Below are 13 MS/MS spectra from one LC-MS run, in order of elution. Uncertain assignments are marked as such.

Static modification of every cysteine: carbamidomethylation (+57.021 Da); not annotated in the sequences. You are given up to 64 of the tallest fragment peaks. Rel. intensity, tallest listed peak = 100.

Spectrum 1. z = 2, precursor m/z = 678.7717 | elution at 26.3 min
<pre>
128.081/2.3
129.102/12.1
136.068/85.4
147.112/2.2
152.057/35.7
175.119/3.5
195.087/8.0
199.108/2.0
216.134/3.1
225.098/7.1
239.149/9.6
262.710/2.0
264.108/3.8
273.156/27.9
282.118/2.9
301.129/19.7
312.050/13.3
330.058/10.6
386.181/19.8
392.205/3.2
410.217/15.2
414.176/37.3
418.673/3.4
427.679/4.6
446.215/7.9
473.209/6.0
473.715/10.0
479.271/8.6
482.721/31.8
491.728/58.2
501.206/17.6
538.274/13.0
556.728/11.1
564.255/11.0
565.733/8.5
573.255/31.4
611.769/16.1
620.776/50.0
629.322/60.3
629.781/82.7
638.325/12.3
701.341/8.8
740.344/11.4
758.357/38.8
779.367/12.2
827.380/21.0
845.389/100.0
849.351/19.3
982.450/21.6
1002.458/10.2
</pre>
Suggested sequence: [Acetyl]-AYHSGYGAHGS[Phospho]K
ID confidence: near certain, 99%
Precursor error: -0.5 ppm; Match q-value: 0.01
Fragment annotation:
y1 147.112
b3 414.176
b4 501.206
b8 849.351
y1-18 129.102
y2-98 216.134
y3-98 273.156
y4-98 410.217
y6-98 538.274
y7-98 701.341
y8-98 758.357
y9-98 845.389
y10-98 982.450
y10-98^2 491.728
y11-98^2 573.255
b11-98^2 556.728
a3 386.181
precursor-98^2 629.781
int(HG) 195.087
int(HS) 225.098
int(HSG-18) 264.108
int(HSG) 282.118
int(YH) 301.129

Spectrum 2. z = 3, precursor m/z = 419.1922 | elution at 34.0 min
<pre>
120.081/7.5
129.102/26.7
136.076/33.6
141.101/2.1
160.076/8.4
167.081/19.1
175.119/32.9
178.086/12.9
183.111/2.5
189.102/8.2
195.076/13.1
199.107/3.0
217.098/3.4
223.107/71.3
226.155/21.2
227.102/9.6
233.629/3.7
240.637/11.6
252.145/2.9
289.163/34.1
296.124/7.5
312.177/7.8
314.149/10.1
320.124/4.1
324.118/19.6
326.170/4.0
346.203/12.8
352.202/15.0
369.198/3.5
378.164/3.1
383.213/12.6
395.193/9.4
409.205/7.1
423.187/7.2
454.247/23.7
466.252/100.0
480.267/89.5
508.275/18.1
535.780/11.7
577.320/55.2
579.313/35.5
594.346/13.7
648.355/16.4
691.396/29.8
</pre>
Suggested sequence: SYS[Phospho]FPKPGHR
ID confidence: near certain, 99%
Precursor error: +0.1 ppm
Fragment annotation:
y1 175.119
y2 312.177
y3 369.198
y4 466.252
y4^2 233.629
y5 594.346
y6 691.396
y6^2 346.203
y5-17 577.320
y5-17^2 289.163
y8-98^2 454.247
y9-98^2 535.780
b3-98 320.124
a2 223.107
int(PK) 226.155
Imm-F 120.081
Imm-Y 136.076

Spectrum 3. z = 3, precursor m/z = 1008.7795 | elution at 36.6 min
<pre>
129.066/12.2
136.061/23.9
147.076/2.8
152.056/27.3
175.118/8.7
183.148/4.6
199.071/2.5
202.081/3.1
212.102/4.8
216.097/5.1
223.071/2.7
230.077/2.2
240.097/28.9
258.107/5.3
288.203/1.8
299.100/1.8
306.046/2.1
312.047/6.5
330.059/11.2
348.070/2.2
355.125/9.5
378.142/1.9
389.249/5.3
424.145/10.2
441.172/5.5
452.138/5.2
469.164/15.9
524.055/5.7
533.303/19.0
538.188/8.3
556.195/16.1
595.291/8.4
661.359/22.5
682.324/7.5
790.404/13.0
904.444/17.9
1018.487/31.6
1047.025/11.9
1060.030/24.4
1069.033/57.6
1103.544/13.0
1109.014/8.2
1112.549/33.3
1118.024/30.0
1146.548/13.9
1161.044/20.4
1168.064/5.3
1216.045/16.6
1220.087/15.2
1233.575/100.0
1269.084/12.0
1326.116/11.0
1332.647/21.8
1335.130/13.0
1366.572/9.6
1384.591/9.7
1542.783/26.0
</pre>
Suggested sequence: EQDNSESPNGRTS[Phospho]PLVSQNNEQGSTLR
ID confidence: very likely, 90%
Close rivals: EQDNSESPNGRT[Phospho]SPLVSQNNEQGSTLR (long shot, 5%)
Precursor error: -1.7 ppm
Fragment annotation for the first candidate:
y1 175.118
y2 288.203
y3 389.249
y5 533.303
y6 661.359
y7 790.404
y8 904.444
y9 1018.487
y10 1146.548
y11 1233.575
y12 1332.647
y14 1542.783
y20^2 1118.024
b2 258.107
y20-98^2 1069.033
y20-18^2 1109.014
y21-98^2 1112.549
y25-98^2 1335.130
b2-18 240.097
b3-18 355.125
b4-18 469.164
b5-18 556.195
int(NS) 202.081
int(PN) 212.102
int(SQ) 216.097
int(DN) 230.077
int(S[Phospho]PL) 378.142

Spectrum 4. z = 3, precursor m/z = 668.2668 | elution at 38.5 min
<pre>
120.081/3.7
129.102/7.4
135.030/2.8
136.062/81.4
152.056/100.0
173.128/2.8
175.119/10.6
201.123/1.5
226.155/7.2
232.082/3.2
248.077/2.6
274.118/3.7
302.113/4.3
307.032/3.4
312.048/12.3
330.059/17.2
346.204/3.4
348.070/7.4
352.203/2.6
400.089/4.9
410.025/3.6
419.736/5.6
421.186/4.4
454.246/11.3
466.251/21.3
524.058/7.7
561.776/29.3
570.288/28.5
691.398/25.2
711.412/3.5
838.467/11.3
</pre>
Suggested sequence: not identified

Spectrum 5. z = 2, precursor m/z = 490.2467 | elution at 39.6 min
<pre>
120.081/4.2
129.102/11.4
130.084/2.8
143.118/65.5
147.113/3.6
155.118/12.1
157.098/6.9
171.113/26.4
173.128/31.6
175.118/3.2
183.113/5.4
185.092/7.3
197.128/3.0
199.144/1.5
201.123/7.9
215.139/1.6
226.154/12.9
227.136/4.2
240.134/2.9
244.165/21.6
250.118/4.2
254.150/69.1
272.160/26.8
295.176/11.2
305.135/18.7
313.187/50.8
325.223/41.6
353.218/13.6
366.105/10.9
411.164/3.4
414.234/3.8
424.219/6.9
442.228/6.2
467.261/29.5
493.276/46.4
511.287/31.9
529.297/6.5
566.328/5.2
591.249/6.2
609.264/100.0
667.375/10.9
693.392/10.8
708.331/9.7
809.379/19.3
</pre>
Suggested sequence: not identified

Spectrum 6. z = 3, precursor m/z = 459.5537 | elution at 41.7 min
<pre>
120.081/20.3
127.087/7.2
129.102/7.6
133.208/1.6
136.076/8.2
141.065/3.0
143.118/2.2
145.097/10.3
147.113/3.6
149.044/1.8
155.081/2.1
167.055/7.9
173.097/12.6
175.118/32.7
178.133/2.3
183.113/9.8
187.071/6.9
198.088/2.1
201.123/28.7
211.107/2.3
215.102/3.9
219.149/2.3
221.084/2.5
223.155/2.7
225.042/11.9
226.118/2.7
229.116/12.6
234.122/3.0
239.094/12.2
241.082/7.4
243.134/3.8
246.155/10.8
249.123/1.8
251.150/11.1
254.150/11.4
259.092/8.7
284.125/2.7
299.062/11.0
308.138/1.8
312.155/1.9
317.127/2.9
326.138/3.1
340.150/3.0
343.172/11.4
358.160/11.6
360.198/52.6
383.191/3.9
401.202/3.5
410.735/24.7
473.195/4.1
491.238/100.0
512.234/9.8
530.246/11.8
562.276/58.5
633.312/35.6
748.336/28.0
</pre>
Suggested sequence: none found

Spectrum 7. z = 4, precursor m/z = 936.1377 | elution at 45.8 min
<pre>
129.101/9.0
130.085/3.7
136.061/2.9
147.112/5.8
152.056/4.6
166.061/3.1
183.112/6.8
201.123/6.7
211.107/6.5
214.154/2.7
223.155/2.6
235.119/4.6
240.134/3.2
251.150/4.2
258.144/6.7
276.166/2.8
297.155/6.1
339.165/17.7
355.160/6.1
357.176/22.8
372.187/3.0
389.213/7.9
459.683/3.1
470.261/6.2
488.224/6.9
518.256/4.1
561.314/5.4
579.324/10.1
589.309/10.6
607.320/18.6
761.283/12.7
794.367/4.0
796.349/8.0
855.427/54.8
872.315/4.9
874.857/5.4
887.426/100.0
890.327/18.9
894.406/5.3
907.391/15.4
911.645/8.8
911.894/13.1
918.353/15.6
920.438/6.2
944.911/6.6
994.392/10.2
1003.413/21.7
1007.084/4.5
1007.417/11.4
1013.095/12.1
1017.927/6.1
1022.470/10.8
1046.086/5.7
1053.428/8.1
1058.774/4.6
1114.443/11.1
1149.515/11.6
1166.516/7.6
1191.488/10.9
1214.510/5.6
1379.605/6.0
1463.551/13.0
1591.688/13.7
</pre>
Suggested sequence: EVQIHPDSDQISGLHGNS[Phospho]FHSEDEIEY[Phospho]ENQK
ID confidence: likely, 70%
Close rivals: EVQIHPDSDQIS[Phospho]GLHGNSFHSEDEIEY[Phospho]ENQK (long shot, 15%)
Fragment annotation for the first candidate:
y1 147.112
y3 389.213
y4 518.256
y5 761.283
y6 890.327
y7 1003.413
y11 1463.551
b3 357.176
b4 470.261
b5 607.320
b10 1149.515
y1-18 129.101
y1-17 130.085
y2-17 258.144
y3-17 372.187
y6-18 872.315
y8-18 1114.443
y16-98^2 994.392
y20-98^2 1191.488
b2-18 211.107
b3-18 339.165
b5-18 589.309
b19-98^2 1022.470
a2 201.123
a5 579.324
precursor-98^4 911.645
precursor-98^4 13C 911.894

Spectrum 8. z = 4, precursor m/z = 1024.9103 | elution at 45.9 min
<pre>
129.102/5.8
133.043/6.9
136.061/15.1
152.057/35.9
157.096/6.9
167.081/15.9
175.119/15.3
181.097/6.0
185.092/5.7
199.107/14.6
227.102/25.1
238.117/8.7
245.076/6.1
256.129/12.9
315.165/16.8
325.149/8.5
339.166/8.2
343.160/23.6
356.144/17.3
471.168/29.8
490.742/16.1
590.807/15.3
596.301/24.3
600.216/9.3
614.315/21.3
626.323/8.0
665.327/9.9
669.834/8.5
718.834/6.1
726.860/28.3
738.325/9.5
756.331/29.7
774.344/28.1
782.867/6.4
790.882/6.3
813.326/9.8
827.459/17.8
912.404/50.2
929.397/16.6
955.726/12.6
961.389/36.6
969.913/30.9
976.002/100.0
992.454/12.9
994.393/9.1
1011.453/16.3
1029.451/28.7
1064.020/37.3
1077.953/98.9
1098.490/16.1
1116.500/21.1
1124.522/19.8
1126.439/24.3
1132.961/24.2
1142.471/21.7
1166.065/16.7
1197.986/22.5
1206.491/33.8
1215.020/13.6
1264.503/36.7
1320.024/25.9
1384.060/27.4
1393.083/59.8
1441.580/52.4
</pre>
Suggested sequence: TGPTSGLCPSASPEEDEESEDY[Phospho]QNSASIHQWRES[Phospho]R
ID confidence: likely, 80%
Close rivals: TGPTSGLCPSASPEEDEESEDY[Phospho]QNSAS[Phospho]IHQWRESR (long shot, 15%)
Fragment annotation for the first candidate:
y1 175.119
y3 471.168
y5 813.326
y11^2 718.834
y14^2 961.389
y23^3 994.393
b3 256.129
b7 614.315
b8 774.344
b11 1029.451
b12 1116.500
y7-98^2 490.742
y9-98^2 590.807
y10-98^2 626.323
y11-98^2 669.834
y12-98^2 726.860
y13-98^2 790.882
y14-98^2 912.404
y15-98^2 969.913
y17-98^2 1077.953
y18-98^2 1142.471
y20-98^2 1264.503
b3-18 238.117
b4-18 339.166
b7-18 596.301
b8-18 756.331
b11-18 1011.453
b12-18 1098.490
int(PS-28) 157.096
int(PS-18) 167.081
int(PT-18) 181.097
int(PS) 185.092
int(PT) 199.107
int(PE) 227.102
int(ED) 245.076
int(GPTS) 343.160
int(PEE) 356.144
int(PEEDE) 600.216
Imm-C(cam) 133.043

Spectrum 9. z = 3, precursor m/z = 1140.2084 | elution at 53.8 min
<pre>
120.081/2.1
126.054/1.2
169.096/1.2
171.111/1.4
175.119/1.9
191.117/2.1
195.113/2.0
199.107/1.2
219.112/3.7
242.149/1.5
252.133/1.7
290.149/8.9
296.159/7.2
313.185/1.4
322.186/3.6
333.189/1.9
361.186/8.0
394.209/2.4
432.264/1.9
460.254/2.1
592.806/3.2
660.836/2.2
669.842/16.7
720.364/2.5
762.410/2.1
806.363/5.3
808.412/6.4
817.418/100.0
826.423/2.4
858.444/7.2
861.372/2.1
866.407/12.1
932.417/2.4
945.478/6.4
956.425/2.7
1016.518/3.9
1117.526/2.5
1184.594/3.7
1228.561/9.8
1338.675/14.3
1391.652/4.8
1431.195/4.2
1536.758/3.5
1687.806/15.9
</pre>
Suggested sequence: AFAAVPTSHPPEDAPAQPPTPGPAASPEQLS[Phospho]FR
ID confidence: very likely, 95%
Close rivals: AFAAVPTSHPPEDAPAQPPTPGPAAS[Phospho]PEQLSFR (long shot, 5%)
Precursor error: +0.1 ppm; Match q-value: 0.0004
Fragment annotation for the first candidate:
y1 175.119
y2 322.186
y7 956.425
y16^2 866.407
b2 219.112
b3 290.149
b4 361.186
b5 460.254
b14 1391.652
b17 1687.806
y7-98 858.444
y8-98 945.478
y9-98 1016.518
y11-98 1184.594
y11-98^2 592.806
y13-98 1338.675
y13-98^2 669.842
y14-98^2 720.364
y16-98^2 817.418
y28-98^2 1431.195
a2 191.117
a4 333.189
int(AP) 169.096
int(AV) 171.111
int(PP) 195.113
int(PT) 199.107
int(QL) 242.149
int(PGP) 252.133
int(PPT) 296.159
int(PAQP) 394.209
Imm-F 120.081

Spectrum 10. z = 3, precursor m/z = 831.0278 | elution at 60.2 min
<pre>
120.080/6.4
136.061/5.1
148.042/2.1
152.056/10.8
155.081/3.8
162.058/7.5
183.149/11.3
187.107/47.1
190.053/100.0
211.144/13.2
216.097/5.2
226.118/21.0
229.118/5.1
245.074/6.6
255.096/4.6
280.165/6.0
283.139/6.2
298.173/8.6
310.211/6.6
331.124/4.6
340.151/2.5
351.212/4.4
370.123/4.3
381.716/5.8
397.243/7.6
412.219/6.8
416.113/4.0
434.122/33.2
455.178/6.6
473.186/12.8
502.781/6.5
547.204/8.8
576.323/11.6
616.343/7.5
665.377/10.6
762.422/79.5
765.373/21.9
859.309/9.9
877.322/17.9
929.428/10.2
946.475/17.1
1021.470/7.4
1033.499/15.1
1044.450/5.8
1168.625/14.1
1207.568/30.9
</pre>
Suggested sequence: none found

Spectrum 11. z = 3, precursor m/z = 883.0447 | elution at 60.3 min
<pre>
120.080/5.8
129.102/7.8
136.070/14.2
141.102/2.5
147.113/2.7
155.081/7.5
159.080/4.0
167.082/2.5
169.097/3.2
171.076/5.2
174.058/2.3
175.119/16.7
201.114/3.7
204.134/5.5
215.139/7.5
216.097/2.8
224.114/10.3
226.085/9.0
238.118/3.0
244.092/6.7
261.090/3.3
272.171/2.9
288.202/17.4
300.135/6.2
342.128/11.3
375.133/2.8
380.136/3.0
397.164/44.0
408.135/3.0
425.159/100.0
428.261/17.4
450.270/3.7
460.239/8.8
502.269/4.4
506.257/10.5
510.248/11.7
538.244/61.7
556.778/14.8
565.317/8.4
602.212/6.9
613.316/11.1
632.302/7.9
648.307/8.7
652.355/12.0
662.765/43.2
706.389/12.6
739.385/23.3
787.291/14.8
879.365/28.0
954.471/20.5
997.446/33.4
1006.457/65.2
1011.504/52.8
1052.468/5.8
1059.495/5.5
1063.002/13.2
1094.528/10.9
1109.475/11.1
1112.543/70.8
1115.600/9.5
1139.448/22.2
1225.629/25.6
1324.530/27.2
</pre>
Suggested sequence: [Acetyl]-MNHLPEDMENALTGSQSSHAS[Phospho]LR
ID confidence: near certain, 98%
Precursor error: -3.1 ppm
Fragment annotation:
y1 175.119
y2 288.202
y10 1109.475
b1 174.058
b3 425.159
b4 538.244
b7 879.365
b9 1139.448
b11 1324.530
b11^2 662.765
y4-98 428.261
y5-98 565.317
y6-98 652.355
y7-98 739.385
y9-98 954.471
y10-98 1011.504
y10-98^2 506.257
y11-98 1112.543
y11-98^2 556.778
y12-98 1225.629
y12-98^2 613.316
y19-98^2 1006.457
y20-98^2 1063.002
b3-17 408.135
a3 397.164
a4 510.248
int(LT) 215.139
int(SQ) 216.097
int(EN) 244.092
int(ME) 261.090
int(PED) 342.128
int(MEN) 375.133
int(PEDME) 602.212

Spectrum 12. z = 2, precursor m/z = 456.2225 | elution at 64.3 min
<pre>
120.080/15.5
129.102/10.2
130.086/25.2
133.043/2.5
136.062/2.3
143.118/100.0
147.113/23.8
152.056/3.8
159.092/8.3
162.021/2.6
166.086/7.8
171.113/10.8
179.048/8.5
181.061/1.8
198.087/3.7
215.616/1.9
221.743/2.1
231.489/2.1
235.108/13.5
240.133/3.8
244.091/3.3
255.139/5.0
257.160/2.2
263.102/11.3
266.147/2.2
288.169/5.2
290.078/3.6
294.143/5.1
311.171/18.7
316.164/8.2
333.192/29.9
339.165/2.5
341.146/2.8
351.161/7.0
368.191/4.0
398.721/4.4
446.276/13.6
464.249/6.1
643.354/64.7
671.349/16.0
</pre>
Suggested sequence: GIS[Phospho]QLWK
ID confidence: very likely, 90%
Precursor error: -1.0 ppm; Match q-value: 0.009
Fragment annotation:
y1 147.113
y2 333.192
y3 446.276
b2 171.113
y1-18 129.102
y1-17 130.086
y2-17 316.164
y5-98 643.354
b3-98 240.133
b4-98 368.191
a2 143.118
Imm-W 159.092

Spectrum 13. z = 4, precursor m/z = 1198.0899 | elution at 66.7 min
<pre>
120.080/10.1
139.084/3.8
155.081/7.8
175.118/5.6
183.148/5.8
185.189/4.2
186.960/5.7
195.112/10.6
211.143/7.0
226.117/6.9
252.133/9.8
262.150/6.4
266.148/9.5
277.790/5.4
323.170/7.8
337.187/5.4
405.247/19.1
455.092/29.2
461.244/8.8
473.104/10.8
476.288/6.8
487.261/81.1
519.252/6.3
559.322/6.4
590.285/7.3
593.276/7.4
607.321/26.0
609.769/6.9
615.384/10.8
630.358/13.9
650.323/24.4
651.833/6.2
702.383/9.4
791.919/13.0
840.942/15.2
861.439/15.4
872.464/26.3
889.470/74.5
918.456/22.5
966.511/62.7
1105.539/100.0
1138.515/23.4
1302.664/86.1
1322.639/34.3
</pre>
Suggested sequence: unassigned

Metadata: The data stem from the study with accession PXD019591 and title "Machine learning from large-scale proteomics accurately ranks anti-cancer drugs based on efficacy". The origin of the sample is Homo sapiens. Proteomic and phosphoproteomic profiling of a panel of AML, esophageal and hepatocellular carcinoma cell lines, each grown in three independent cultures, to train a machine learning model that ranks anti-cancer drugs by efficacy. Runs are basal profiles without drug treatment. The sample: material: cancer cell line. enzyme=trypsin. Mass spectrometer: Q Exactive Plus.